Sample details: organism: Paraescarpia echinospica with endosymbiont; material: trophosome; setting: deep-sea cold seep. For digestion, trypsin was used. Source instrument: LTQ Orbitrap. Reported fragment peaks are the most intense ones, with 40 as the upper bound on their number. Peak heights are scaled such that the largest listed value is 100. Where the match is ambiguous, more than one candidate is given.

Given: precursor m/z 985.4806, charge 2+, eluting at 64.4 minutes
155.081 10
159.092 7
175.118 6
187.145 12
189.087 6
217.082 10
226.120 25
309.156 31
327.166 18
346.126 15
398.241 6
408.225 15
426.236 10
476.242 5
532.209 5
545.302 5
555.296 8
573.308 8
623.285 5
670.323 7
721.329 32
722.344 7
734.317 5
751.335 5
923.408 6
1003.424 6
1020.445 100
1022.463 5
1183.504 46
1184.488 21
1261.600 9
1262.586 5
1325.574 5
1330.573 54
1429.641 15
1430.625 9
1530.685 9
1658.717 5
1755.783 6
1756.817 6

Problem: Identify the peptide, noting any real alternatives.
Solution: TIPGATVFYPSDAVSC[Carbamidomethyl]ER, 90%

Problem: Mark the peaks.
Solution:
m/z 155.081: int PG
m/z 175.118: y1
m/z 187.145: a2
m/z 226.120: int PGA
m/z 327.166: int PGAT
m/z 426.236: int PGATV
m/z 721.329: y6
m/z 1003.424: y9-NH3
m/z 1020.445: y9
m/z 1183.504: y10
m/z 1330.573: y11
m/z 1429.641: y12
m/z 1530.685: y13
m/z 1755.783: y16

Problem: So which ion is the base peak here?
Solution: m/z 1020.445 = y9; the last 9 residues (PSDAVSCER), charge 1+.